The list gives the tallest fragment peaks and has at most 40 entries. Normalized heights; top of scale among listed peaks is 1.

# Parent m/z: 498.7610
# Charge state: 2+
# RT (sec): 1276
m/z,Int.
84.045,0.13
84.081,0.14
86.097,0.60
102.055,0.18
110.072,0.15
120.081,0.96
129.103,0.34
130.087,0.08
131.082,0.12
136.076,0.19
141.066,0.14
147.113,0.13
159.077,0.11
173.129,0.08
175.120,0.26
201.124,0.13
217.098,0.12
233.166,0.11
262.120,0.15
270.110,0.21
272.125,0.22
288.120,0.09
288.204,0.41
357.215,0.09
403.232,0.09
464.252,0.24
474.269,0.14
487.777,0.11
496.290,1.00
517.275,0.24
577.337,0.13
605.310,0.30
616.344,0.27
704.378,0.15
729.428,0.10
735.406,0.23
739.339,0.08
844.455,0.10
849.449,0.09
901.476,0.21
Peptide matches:
1. FNSALGPYK (tentative)
2. FNSAIGPYK (tentative)
I/L variants: identical fragment masses.
Precursor neutral mass: 995.507 Da
Annotation (top candidate):
imm K-NH3: 84.08
imm L/I: 86.10
imm F: 120.08
y1-H2O: 129.10
y1-NH3: 130.09
imm Y: 136.08
y1: 147.11
b2: 262.12
y4: 464.25
y5: 577.34
y7: 735.41
y8: 849.45

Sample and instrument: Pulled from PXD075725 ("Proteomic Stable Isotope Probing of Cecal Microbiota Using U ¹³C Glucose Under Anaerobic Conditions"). Recorded for this sample: organism: mouse cecal microbiota; treatment: 100% U-13C glucose labelling; medium: deoxygenated M9 medium with 0.3 g/L sodium thioglycolate; setting: anaerobic incubation. Enzymatic digestion was performed using trypsin. MS instrument: Orbitrap Fusion Lumos | fragmentation: HCD.